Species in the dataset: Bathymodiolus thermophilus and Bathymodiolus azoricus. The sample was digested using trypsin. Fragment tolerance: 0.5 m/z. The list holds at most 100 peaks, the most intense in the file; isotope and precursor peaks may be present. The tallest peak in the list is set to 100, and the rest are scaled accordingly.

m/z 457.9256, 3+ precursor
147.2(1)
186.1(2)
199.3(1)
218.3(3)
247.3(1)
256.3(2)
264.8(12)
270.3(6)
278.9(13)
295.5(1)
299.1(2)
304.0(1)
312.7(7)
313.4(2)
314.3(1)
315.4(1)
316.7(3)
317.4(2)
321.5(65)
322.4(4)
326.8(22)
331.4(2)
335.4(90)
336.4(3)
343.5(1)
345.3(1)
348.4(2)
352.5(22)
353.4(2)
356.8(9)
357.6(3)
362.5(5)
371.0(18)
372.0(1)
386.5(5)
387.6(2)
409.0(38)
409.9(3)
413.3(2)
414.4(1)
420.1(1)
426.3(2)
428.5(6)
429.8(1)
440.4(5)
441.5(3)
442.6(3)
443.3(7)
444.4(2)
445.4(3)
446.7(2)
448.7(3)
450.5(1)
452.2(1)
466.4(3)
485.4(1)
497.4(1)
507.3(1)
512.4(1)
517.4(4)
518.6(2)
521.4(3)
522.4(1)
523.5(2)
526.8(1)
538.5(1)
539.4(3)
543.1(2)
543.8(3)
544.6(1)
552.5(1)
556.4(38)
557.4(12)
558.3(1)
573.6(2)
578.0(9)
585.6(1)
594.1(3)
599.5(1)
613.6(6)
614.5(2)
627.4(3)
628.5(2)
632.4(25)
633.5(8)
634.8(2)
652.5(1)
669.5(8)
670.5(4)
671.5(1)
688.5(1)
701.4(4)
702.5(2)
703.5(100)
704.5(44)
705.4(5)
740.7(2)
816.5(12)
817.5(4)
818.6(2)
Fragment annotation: y2 +AK = 218.3, y4 +WL = 517.4, y5 +D = 632.4, y6 +A = 703.5, y6^2 = 352.5, y7 +I = 816.5, y7^2 = 409.0, y10^2 +EQI = 594.1, b2 +GK = 186.1, b4 +EQ = 443.3, b5 +I = 556.4, b5^2 = 278.9, b6 +I = 669.5, b6^2 = 335.4, b7^2 +A = 371.0, b10^2 +DWL = 578.0, b5-NH3 = 539.4, b4 M+1 = 444.4, b5 M+1 = 557.4, y5 M+1 = 633.5, b6 M+1 = 670.5, y6 M+1 = 704.5, y7 M+1 = 817.5
Suggested sequence: GKEQIIADWLAK, probability 0.99
Modified residues: none
Molecular formula: C63H102N16O18
Monoisotopic mass: 1370.7558 Da
Precursor error: -0.6 ppm
Share of listed intensity explained: 63%
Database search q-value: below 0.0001
Measured neutral mass: 1370.755 Da